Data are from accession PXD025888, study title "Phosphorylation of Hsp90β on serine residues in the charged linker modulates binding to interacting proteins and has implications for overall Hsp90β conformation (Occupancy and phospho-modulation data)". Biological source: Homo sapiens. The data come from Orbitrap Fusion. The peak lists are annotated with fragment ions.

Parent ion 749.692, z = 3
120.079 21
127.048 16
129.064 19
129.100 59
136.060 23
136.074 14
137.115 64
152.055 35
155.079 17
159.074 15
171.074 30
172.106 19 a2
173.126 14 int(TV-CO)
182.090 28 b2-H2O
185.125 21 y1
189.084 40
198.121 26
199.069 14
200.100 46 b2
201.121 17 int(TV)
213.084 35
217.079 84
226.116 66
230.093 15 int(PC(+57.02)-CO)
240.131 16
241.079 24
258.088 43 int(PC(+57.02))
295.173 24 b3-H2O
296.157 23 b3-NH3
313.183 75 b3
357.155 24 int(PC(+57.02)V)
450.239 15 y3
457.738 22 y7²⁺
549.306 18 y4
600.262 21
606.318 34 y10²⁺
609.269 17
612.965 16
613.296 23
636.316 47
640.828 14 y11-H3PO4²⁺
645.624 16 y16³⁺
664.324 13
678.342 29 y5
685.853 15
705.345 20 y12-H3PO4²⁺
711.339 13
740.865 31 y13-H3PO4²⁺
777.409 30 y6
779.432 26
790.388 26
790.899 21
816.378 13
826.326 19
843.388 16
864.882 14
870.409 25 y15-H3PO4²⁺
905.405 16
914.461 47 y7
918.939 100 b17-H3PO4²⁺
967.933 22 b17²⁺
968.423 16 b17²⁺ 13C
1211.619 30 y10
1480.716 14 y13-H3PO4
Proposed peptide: QALPC(+57.02)VAES(+79.97)PTVHVEVHQR(+10.01) (99%)
Monoisotopic mass: 2246.0543 Da; Backbone bonds with an ion: 10 of 18; Protein match: Pachytene checkpoint protein 2 homolog (TRIP13, Q15645); Location: 10-28; Protein's organism: Homo sapiens